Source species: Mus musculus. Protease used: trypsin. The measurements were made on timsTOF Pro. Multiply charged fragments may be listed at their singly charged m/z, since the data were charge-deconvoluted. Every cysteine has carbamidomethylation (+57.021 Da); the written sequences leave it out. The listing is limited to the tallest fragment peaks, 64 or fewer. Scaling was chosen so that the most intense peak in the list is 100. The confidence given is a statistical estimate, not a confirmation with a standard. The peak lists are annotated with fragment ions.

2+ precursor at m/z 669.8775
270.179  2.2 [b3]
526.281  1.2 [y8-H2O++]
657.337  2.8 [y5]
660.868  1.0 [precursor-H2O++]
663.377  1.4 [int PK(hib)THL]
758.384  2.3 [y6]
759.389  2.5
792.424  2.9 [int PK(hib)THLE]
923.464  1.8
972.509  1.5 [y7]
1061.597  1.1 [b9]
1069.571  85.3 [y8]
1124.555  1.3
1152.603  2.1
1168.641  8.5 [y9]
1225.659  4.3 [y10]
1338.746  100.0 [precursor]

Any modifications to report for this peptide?
Yes, the following: hydroxyisobutyrylation on K5.

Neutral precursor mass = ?
1337.740 Da = 2 × (m/z − 1.00728).

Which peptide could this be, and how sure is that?
LGVPK(hib)THLEMK (probable, 90%)

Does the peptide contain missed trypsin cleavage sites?
None were missed.